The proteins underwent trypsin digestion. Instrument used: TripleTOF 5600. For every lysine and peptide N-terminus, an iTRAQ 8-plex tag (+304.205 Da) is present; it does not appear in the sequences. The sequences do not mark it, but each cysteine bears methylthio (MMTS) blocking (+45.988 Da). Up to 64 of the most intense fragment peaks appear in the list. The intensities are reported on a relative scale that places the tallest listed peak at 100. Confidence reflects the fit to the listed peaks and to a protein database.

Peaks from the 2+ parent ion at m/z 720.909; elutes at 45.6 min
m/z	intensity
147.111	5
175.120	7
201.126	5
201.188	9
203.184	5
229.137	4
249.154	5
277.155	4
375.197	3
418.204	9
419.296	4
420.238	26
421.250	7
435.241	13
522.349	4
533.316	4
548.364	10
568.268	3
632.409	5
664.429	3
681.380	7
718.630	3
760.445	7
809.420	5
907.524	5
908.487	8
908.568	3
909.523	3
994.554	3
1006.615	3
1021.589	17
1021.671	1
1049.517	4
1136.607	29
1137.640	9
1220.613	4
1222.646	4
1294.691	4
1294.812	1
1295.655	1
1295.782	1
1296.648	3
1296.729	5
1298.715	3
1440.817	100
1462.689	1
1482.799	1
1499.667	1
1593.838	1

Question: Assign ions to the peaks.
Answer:
  175.120 y1
  435.241 y3
  681.380 y5
  809.420 y6
  908.487 y7
  1021.589 y8
  420.238 b1
  533.316 b2
  760.445 b4
  907.524 b5
  418.204 y3-NH3
  1440.817 precursor

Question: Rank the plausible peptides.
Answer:
- DIVQFVPYR [99%]

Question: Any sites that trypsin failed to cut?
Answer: No.

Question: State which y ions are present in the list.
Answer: y1, y3, y5, y6, y7 and y8.